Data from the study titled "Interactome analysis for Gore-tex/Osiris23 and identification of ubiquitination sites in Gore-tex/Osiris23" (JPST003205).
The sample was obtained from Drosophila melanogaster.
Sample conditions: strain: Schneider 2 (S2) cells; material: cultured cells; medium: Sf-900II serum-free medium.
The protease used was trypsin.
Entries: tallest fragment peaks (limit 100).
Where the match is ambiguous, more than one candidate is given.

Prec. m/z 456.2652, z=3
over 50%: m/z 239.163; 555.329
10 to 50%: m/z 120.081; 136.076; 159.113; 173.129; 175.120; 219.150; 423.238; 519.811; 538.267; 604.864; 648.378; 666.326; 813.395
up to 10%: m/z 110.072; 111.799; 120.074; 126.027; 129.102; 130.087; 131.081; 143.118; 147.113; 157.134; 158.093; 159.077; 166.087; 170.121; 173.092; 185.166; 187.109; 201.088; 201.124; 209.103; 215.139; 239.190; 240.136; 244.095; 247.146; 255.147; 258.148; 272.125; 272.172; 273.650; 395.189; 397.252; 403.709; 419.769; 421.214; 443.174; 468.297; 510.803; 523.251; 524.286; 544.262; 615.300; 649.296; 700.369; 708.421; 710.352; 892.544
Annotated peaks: {"175.120": "y1 +R", "272.172": "y2 +P", "468.297": "y4 +PV", "419.769": "y7 2+ +ITR", "519.811": "y9 2+ +EA", "555.329": "y10 2+ +A", "604.864": "y11 2+ +V", "648.378": "y12 2+ +S", "159.077": "b2 +AS", "258.148": "b3 +V", "158.093": "y1-NH3", "255.147": "y2-NH3", "708.421": "y6-NH3", "892.544": "y8-NH3", "510.803": "y9-H2O 2+", "240.136": "b3-H2O", "131.081": "a2", "272.125": "AEA internal"}
Interpretation: ASVAEAITRPVPR 99%
PTMs: none | Molecular formula: C59H103N19O18 | Error: +0.7 ppm | Share of listed intensity explained: 33% | Protein's organism: Drosophila melanogaster | Neutral mass: 1365.774 Da
Likely interfering peptide: VFQDTFR (2+), giving b2 247.146, y3 423.238, y4 538.267, y5 666.326, y6 813.395